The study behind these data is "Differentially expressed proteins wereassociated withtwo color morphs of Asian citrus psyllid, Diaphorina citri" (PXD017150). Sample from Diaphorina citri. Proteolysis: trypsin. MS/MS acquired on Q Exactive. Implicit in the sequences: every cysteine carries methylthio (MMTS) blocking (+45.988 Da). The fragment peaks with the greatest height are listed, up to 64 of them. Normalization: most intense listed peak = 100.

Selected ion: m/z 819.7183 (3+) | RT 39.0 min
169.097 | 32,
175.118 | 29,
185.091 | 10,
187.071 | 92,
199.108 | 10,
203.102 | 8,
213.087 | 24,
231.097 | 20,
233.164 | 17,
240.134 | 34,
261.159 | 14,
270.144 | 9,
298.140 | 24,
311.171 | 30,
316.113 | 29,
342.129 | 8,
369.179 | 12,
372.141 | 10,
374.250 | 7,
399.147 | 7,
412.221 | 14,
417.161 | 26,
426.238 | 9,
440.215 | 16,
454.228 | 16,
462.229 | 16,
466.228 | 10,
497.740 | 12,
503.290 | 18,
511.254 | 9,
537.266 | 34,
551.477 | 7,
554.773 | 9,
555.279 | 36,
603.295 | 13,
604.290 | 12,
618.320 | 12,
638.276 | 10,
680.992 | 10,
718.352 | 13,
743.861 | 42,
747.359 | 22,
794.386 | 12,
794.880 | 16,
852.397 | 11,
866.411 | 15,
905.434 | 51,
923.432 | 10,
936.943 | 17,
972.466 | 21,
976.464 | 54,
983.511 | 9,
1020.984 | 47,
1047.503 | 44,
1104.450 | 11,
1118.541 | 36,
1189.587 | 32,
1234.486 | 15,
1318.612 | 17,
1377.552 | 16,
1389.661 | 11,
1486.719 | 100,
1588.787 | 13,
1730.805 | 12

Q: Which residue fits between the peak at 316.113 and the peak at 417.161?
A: The distance between the peaks is 101.048, which fits the residue mass of threonine (T), 101.048.

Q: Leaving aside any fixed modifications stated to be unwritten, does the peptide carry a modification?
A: Yes, it has methylation on E9.

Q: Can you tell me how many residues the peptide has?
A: 25 residues long.

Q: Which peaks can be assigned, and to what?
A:
m/z 175.118: y1+ +R
m/z 374.250: y3+ +AK
m/z 503.290: y4+ +E
m/z 618.320: y5+ +D
m/z 747.359: y6+ +E
m/z 905.434: y8+ +SA
m/z 976.464: y9+ +A
m/z 1047.503: y10+ +A
m/z 1118.541: y11+ +A
m/z 1189.587: y12+ +A
m/z 1318.612: y13+ +E
m/z 1389.661: y14+ +A
m/z 1486.719: y15+ +P
m/z 743.861: y15++
m/z 794.386: y16++ +T
m/z 1730.805: y17+ +E[Methyl]
m/z 936.943: y19++ +AA
m/z 972.466: y20++ +A
m/z 1020.984: y21++ +P
m/z 187.071: b2+ +GE
m/z 316.113: b3+ +E
m/z 417.161: b4+ +T
m/z 399.147: b4-H2O+
m/z 638.276: b7-H2O+
m/z 169.097: int PA
m/z 199.108: int TP
m/z 203.102: int ET-CO
m/z 213.087: int ET-H2O
m/z 231.097: int ET
m/z 240.134: int PAA
m/z 270.144: int TPA
m/z 298.140: int PAE
m/z 311.171: int PAAA
m/z 369.179: int PAEA
m/z 440.215: int PAEAA
m/z 454.228: int PAAAE[Methyl]
m/z 555.279: int PAAAE[Methyl]T

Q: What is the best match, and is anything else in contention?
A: GEETPAAAE[Methyl]TPAEAAAASAEDEAKR (confidence 90%)

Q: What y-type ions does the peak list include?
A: y1, y3, y4, y5, y6, y8, y9, y10, y11, y12, y13, y14, y15, y16, y17, y19, y20 and y21.